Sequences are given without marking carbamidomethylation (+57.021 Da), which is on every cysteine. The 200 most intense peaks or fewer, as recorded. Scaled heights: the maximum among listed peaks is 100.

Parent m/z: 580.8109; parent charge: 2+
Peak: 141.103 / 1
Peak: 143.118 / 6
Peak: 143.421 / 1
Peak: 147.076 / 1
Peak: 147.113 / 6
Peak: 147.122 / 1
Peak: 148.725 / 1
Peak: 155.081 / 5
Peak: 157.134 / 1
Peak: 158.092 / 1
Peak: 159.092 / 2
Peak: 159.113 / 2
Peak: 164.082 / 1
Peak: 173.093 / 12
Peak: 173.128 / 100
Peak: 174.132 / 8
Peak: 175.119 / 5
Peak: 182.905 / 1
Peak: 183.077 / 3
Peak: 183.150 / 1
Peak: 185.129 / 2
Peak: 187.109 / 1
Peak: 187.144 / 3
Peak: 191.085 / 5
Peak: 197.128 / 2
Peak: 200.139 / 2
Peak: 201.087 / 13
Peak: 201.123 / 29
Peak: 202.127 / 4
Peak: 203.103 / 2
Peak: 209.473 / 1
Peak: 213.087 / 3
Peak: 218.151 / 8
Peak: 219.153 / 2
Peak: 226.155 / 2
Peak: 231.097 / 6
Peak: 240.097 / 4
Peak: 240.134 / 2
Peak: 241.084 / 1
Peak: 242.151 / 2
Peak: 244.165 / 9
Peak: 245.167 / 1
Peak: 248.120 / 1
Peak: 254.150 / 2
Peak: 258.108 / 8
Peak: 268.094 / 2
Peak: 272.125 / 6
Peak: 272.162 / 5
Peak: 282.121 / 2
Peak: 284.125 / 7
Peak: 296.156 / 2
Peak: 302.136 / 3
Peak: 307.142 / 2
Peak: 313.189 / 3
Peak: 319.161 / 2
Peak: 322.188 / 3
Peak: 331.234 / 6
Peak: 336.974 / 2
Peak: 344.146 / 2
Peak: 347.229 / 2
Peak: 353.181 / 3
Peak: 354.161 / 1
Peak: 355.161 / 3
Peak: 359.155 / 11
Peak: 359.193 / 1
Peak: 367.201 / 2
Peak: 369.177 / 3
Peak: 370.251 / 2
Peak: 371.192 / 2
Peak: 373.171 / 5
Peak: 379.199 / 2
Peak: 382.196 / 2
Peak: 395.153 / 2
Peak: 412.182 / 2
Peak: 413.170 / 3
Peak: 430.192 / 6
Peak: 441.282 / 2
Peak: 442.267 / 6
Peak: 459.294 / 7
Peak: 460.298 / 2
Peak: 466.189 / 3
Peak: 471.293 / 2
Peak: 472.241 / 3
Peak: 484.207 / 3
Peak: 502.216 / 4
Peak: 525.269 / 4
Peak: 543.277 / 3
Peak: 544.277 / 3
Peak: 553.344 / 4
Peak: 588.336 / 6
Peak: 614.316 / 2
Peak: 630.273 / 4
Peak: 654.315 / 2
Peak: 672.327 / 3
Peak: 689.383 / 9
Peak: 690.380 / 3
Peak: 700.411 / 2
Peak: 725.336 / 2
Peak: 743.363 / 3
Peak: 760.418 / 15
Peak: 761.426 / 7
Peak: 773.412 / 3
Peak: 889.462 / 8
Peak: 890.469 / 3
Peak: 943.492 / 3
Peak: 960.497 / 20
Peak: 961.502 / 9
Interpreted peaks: [(147.113, "y1+ +K"), (218.151, "y2+ +A"), (331.234, "y3+ +L"), (459.294, "y4+ +Q"), (588.336, "y5+ +E"), (689.383, "y6+ +T"), (760.418, "y7+ +A"), (889.462, "y8+ +E"), (960.497, "y9+ +A"), (201.123, "b2+ +SI"), (272.162, "b3+ +A"), (472.241, "b5+ +EA"), (200.139, "y2-H2O+"), (441.282, "y4-H2O+"), (442.267, "y4-NH3+"), (254.150, "b3-H2O+"), (173.128, "a2+"), (244.165, "a3+"), (155.081, "internal AT-H2O"), (157.134, "internal IA-CO"), (173.093, "internal AT"), (183.077, "internal AE-H2O"), (185.129, "internal IA"), (201.087, "internal AE"), (203.103, "internal TE-CO"), (213.087, "internal TE-H2O"), (231.097, "internal TE"), (240.097, "internal EQ-H2O"), (242.151, "internal QL"), (258.108, "internal EQ"), (272.125, "internal AEA"), (284.125, "internal EAT-H2O"), (302.136, "internal EAT"), (313.189, "internal QLA"), (353.181, "internal EQL-H2O"), (359.155, "internal TEQ"), (371.192, "internal EQL"), (373.171, "internal AEAT"), (430.192, "internal ATEQ"), (174.132, "a2+ 13C"), (202.127, "b2+ 13C"), (219.153, "y2+ 13C"), (245.167, "a3+ 13C"), (460.298, "y4+ 13C"), (690.380, "y6+ 13C"), (761.426, "y7+ 13C"), (890.469, "y8+ 13C"), (961.502, "y9+ 13C")]
Peptide matches: {"SIAEATEQLAK": "99%"}
Modified residues: none | Error: -1.1 ppm | Intensity explained: 75% | Bond coverage: 9 of 10 | From protein: Coatomer subunit gamma (MMYC01_200801, A0A175WG01) | Protein's organism: Madurella mycetomatis | Stretches of unproven order: S1-I2

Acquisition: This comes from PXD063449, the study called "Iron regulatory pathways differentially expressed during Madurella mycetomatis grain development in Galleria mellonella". Organism(s): Madurella mycetomatis. For digestion, trypsin was used. Tandem mass spectra were obtained on Q Exactive by means of HCD fragmentation.